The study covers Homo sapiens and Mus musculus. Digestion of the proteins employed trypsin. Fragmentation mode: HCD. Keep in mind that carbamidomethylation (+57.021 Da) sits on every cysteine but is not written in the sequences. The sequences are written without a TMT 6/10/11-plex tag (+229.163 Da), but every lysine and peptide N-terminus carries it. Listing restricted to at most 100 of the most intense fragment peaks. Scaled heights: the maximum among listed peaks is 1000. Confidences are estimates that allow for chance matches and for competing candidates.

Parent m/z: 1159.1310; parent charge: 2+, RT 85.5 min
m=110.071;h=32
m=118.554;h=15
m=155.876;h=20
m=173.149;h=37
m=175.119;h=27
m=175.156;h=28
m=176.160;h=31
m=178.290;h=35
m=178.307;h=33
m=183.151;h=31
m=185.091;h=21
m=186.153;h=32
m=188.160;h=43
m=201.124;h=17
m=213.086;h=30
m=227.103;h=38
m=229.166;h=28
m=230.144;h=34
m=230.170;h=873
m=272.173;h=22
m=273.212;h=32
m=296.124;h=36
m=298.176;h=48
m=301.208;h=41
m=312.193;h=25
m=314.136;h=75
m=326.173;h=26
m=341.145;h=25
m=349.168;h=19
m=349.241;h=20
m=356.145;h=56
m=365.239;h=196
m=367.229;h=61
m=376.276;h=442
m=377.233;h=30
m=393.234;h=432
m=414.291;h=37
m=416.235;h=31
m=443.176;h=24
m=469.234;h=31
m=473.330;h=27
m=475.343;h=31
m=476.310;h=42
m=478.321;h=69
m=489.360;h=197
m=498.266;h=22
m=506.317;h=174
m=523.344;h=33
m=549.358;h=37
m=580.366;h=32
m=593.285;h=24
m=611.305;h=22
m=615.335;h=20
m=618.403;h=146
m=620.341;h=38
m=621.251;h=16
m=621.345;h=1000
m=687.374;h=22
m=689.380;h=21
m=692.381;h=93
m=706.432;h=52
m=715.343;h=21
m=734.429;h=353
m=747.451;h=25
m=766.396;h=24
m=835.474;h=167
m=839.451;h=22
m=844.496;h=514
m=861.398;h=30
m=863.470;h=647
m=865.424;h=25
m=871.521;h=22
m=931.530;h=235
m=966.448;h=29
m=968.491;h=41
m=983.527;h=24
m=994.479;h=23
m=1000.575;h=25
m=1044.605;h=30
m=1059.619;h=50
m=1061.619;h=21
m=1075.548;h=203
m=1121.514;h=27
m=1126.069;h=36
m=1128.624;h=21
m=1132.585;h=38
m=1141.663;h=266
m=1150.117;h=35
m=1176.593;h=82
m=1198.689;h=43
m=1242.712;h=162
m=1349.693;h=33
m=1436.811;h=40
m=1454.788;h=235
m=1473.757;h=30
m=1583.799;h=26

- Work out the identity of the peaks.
  376.276: y1; 489.360: y2; 618.403: y3; 747.451: y4; 844.496: y5; 931.530: y6; 1044.605: y7; 1141.663: y8; 1242.712: y9; 1454.788: y11; 393.234: b1; 506.317: b2; 621.345: b3; 734.429: b4; 863.470: b5; 1075.548: b7; 1176.593: b8; 1473.757: b11; 365.239: a1; 478.321: a2; 706.432: a4; 835.474: a5; 1150.117: precursor-18^2+; 185.091: int SP; 201.124: int LS; 213.086: int PD; 227.103: int EP; 296.124: int PDT-18; 298.176: int PLS; 312.193: int TPL; 314.136: int PDT; 356.145: int PEE; 443.176: int EPDT; 611.305: int PDTPLS; 230.170: tag ion

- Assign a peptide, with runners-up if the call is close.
  YIDLEPDTPLSPEELK (99%)
Another precursor seems to contribute: ALYDFEPENEGELGFK (2+), giving 414.291: b2; 523.344: y2; 580.366: y3; 692.381: b4; 839.451: b5; 968.491: b6